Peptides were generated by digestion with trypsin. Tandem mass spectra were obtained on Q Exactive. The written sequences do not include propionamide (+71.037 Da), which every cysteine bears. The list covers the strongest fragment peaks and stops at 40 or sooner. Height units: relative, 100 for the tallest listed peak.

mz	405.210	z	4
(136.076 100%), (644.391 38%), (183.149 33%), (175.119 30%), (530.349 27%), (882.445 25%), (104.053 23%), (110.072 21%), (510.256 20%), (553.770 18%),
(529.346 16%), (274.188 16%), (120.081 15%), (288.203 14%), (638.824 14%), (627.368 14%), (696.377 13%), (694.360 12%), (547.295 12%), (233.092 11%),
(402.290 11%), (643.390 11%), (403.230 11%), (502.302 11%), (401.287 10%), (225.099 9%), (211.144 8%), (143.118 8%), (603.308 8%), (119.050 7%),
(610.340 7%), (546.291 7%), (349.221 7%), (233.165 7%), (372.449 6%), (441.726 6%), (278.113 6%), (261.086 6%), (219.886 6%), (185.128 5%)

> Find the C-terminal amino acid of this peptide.
R, arginine.

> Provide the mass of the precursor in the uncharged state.
With 1.00728 as the proton mass, (m/z − 1.00728) × 4 = 1616.811 Da.

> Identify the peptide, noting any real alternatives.
MPIAVSHGEGHVEVR
Assignment confidence: 99%
Alternative assignments: none

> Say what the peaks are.
175.119: y1, 274.188: y2, 403.230: y3, 502.302: y4, 696.377: y6, 882.445: y8, 441.726: y8^2+, 510.256: y9^2+, 553.770: y10^2+, 603.308: y11^2+, 638.824: y12^2+, 372.449: y14^4+, 104.053: imm M, 110.072: imm H